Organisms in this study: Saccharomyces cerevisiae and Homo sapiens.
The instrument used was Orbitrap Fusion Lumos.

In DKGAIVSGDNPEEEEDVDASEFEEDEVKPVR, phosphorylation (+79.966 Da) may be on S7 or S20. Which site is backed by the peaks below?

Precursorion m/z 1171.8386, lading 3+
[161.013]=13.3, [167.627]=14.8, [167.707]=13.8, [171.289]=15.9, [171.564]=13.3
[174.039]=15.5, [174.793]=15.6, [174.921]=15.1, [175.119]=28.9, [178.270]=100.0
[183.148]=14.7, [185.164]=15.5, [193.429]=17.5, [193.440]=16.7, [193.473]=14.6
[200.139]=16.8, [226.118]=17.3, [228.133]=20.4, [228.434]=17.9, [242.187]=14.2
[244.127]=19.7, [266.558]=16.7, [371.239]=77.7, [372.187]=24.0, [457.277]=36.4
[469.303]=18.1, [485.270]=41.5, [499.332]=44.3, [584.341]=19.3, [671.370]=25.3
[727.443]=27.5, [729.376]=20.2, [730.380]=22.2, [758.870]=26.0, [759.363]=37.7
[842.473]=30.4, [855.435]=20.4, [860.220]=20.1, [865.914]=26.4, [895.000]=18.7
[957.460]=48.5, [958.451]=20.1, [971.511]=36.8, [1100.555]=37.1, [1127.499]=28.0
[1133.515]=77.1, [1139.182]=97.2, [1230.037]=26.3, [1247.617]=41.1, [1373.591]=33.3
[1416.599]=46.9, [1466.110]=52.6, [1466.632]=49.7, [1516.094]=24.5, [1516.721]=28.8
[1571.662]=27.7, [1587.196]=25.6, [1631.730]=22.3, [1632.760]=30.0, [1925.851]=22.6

The modification is assigned to S20: DKGAIVSGDNPEEEEDVDAS(+79.97)EFEEDEVKPVR. Localization to S20 is in line with b7+ at 671.370 and b10+ at 957.460; localization to S7 is not.

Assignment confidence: 99%
What each peak is:
- 175.119: y1+
- 226.118: b2-H2O+
- 244.127: b2+
- 371.239: y3+
- 372.187: b4+
- 457.277: a5+
- 485.270: b5+
- 499.332: y4+
- 584.341: b6+
- 671.370: b7+
- 727.443: y6+
- 758.870: y13-H3PO4++
- 759.363: y13-H3PO4++ iso1
- 842.473: y7+
- 865.914: y15-H3PO4++
- 957.460: b10+
- 958.451: b10+ iso1
- 971.511: y8+
- 1100.555: y9+
- 1139.182: parent-H3PO4+++
- 1230.037: y21-H3PO4++
- 1247.617: y10+
- 1416.599: y25-H3PO4++
- 1516.721: y13-H3PO4+
- 1571.662: y27++